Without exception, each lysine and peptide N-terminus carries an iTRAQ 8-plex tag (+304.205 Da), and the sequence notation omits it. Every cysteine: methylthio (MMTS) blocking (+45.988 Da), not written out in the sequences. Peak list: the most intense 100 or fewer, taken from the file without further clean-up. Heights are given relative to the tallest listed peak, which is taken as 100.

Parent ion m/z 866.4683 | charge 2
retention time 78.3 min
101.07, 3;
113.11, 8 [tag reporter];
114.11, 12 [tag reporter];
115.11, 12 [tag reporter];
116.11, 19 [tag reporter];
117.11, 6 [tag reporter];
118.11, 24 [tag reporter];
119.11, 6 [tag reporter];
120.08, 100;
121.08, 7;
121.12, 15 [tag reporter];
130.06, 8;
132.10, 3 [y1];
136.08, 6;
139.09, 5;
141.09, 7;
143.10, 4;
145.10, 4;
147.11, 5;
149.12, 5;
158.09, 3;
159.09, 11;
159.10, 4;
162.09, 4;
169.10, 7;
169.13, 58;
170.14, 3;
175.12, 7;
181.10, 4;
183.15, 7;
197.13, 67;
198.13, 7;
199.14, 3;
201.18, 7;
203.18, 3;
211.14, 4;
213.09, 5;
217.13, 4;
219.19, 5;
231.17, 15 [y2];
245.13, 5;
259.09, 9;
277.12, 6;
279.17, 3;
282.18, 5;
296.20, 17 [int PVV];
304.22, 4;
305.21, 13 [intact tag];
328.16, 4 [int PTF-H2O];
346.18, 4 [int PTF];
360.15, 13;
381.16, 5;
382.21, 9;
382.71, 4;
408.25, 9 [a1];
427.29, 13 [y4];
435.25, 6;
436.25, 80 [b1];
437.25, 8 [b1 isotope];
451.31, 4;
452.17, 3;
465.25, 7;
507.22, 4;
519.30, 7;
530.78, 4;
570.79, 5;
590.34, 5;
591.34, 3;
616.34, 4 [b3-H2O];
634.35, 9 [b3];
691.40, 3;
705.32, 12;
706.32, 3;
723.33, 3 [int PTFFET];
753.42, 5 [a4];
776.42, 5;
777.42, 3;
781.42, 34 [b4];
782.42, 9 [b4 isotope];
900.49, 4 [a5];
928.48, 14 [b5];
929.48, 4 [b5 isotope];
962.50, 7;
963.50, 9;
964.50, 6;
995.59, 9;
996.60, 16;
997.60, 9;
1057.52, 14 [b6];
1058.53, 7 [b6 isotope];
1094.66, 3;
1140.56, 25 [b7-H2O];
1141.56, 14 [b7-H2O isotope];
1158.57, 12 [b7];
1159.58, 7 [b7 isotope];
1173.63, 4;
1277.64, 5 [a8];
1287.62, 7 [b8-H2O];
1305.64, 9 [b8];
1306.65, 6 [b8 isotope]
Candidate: MPTFFETFPVVL (99%)
Modified residues: only the fixed ones
Chemical formula: C78[13C]7H126N15[15N]O20S
Calculated monoisotopic mass: 1730.9260 Da
Backbone bonds with an ion: 9 of 11
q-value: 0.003
Neutral mass: 1730.922 Da
Cleavage: one end was not made by the enzyme
Order taken from the database: P2-T3, P9-V10

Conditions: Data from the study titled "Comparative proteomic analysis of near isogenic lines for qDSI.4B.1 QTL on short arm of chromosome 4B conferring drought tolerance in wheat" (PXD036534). Taxon: Triticum aestivum. Sample details: strain: near-isogenic line pair qDSI.4B.1-8; material: flag leaf; time: 7 days after anthesis; fraction: 8. Proteolytic enzyme: trypsin. MS instrument: Q Exactive HF.